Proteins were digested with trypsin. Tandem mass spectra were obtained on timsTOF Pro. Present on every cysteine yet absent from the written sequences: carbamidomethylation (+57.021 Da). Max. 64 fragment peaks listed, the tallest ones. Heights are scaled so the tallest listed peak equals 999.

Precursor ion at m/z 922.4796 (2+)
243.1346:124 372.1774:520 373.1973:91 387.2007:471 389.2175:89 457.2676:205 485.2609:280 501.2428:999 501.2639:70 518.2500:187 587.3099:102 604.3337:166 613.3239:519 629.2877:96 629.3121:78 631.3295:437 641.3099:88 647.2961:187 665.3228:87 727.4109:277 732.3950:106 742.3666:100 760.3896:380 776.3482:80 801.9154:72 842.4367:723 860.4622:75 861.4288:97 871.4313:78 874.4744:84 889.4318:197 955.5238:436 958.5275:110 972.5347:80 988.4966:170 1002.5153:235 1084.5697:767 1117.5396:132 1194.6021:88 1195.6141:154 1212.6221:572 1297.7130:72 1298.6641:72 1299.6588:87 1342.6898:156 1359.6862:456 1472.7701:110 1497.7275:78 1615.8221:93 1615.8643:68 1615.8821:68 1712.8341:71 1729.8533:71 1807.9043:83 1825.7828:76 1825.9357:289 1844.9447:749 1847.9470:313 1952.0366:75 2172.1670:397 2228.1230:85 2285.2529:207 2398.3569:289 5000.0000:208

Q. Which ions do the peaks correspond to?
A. 387.20 y3 | 501.24 y4 | 727.41 y6 | 842.44 y7 | 955.52 y8 | 1084.57 y9 | 1212.62 y10 | 1359.69 y11 | 1472.77 y12 | 243.13 b2 | 372.18 b3 | 485.26 b4 | 760.39 b6 | 889.43 b7 | 1002.52 b8 | 1117.54 b9 | 457.27 a4 | 732.40 a6 | 389.22 internal LFQ

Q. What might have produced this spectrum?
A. LEELFQEIDLLNPDR, 99%

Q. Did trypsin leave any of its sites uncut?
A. Missed sites: 0.

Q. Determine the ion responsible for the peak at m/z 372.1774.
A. The peak at m/z 372.1774 is assigned to b3, which represents the first 3 residues (LEE), charge 1+.

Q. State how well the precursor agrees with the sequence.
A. The calculated m/z equals 922.4754; accordingly, the error equals +4.5 ppm.

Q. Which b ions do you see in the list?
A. b2, b3, b4, b6, b7, b8 and b9.